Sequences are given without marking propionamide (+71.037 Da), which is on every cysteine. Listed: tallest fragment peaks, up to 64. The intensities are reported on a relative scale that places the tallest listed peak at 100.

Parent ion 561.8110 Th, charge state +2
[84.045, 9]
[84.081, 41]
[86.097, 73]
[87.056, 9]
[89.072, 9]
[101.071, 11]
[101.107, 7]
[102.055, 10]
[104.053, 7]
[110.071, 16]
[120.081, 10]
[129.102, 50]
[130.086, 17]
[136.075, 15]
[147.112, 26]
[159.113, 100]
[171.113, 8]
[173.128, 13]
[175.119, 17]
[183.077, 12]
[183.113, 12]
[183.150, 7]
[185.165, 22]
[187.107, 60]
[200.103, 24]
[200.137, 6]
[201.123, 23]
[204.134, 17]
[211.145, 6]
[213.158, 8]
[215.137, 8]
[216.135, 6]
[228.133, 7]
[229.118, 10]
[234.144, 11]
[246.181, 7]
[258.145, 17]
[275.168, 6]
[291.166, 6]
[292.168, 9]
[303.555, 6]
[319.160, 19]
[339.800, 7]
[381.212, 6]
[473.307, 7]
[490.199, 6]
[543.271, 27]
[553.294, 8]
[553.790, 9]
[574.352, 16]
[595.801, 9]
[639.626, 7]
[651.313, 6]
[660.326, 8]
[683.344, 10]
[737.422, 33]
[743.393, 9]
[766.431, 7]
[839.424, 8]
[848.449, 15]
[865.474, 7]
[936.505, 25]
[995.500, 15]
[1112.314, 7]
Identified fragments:
147.112 y1
246.181 y2
473.307 y5
574.352 y6
737.422 y7
865.474 y8
936.505 y9
187.107 b2
258.145 b3
129.102 y1-H2O
130.086 y1-NH3
848.449 y8-NH3
159.113 a2
553.294 p-NH3 2+
171.113 VA internal
185.165 IV-CO internal
200.103 AQ internal
213.158 IV internal
228.133 GGI internal
84.045 immonium Q-NH3
84.081 immonium K-NH3
86.097 immonium L/I
101.071 immonium Q
101.107 immonium K
136.075 immonium Y
Top candidate: SVAQYTGGIVK
Chance of being right: 99%
Mods: none
Calculated mass: 1121.6081 Da
Precursor mass error: -0.6 ppm
Protein: Mitochondrial-processing peptidase subunit alpha (PMPCA, Q0P5M8)
Species: Bos taurus
Measured neutral mass: 1121.607 Da

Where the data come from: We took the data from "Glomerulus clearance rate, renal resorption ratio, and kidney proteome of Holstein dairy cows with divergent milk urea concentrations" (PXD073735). In terms of species, the sample is from Bos taurus. Digestion was done with trypsin. The mass spectrometer was Q Exactive HF.